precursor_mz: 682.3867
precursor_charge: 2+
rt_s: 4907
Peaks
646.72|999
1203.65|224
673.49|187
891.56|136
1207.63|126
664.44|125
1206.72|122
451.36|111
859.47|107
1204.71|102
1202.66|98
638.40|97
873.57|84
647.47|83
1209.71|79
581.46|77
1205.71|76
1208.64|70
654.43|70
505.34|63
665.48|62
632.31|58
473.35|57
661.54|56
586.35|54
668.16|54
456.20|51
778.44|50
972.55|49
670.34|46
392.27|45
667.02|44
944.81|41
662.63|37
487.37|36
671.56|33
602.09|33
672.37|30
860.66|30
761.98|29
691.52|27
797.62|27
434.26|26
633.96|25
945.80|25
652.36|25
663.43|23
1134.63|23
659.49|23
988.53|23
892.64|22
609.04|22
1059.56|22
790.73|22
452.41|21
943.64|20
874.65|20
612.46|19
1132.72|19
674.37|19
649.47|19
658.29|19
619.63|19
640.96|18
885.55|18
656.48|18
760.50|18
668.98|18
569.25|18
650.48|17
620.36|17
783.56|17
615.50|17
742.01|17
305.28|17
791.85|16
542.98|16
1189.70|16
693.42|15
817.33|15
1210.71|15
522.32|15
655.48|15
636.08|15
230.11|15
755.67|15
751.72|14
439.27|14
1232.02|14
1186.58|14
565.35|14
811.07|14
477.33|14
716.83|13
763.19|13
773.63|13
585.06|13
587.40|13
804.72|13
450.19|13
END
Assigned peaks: 891.56 b5; 859.47 y7; 873.57 b5-H2O; 505.34 b2; 473.35 y4; 586.35 y5; 456.20 y4-NH3; 778.44 b4; 972.55 y8; 392.27 b1; 487.37 b2-H2O; 860.66 y7 iso1; 691.52 b3; 988.53 b6; 892.64 b5 iso1; 874.65 b5-H2O iso1; 587.40 y5 iso1
Hits:
1. [+304.2071]-SIWSLPNSR (99%)
Modifications: a TMTpro tag on the N-terminus; Elemental formula: C55[13C]7H99N15[15N]2O17; Calculated monoisotopic mass: 1362.7580 Da; Precursor mass error: +0.6 ppm; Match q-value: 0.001; Taxon: Rattus norvegicus; Residues whose order the peaks leave open: N7-R9

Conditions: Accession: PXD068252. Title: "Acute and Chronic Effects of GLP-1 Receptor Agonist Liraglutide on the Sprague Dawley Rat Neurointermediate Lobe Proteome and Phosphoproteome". Taxonomy: Rattus norvegicus. Sample details: material: neurointermediate lobe of pituitary; strain: Sprague Dawley; fraction: 12. Protein digestion was performed with trypsin. Fragmentation by CID; spectra measured on Orbitrap Fusion Lumos. The fragment scans are low resolution (about ±0.5 m/z).